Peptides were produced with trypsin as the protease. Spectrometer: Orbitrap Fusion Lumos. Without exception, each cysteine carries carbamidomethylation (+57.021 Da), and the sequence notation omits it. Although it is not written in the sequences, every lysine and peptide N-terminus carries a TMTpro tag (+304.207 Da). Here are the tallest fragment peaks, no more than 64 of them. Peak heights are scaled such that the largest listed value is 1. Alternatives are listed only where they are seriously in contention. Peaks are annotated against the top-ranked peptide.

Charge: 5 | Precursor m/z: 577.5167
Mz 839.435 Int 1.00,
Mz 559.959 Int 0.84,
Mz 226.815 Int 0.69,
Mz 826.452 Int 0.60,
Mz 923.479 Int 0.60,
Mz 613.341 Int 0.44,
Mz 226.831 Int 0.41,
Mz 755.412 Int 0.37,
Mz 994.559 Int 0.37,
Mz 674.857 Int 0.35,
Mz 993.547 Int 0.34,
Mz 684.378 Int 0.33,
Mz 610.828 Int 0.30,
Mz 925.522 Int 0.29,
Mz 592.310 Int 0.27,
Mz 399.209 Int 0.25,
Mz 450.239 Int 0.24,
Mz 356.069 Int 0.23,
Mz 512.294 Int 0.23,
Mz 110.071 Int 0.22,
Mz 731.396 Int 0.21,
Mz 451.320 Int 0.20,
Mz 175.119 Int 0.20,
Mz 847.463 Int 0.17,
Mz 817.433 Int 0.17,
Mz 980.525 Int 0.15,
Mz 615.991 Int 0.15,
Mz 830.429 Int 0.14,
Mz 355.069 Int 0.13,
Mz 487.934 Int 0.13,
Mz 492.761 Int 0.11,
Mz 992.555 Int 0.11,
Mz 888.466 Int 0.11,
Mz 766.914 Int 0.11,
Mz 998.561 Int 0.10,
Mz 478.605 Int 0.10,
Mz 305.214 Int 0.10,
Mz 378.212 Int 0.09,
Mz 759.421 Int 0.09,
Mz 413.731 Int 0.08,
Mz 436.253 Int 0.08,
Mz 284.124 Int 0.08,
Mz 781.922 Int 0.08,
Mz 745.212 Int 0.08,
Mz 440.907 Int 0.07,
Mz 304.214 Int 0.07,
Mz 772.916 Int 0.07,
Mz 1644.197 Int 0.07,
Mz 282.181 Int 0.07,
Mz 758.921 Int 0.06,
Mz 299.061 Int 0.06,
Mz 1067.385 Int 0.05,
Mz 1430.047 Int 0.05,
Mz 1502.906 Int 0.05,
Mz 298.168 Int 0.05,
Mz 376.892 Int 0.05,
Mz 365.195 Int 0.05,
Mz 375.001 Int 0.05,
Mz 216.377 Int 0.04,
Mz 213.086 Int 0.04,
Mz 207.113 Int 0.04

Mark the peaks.
175.119: y1 +R; 399.209: y3 +SH; 512.294: y4 +L; 613.341: y5 +T; 684.378: y6 +A; 755.412: y7 +A; 378.212: y7(2+); 826.452: y8 +A; 413.731: y8(2+); 925.522: y9 +V; 847.463: b4; 492.761: b5(2+) +H; 610.828: b7(2+) +HV; 674.857: b8(2+) +Q; 450.239: b8(3+); 731.396: b9(2+) +I; 487.934: b9(3+); 781.922: b10(2+) +T; 839.435: b11(2+) +D; 559.959: b11(3+); 592.310: b12(3+) +P; 923.479: b13(2+) +A; 615.991: b13(3+); 298.168: y5-18(2+); 759.421: y15-18(2+); 772.916: b10-18(2+); 830.429: b11-18(2+); 213.086: internal-DP; 282.181: internal-PAI; 284.124: internal-DPA; 365.195: internal-HVQ; 110.071: Imm-H; 305.214: cleaved tag

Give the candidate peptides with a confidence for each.
YELHHHVQITDPAIVAAATLSHR, 99%

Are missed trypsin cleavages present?
None present.

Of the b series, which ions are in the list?
b4, b5, b7, b8, b9, b10, b11, b12 and b13.

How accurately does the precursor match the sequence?
Referenced to the computed m/z of 577.5168, the error is -0.2 ppm.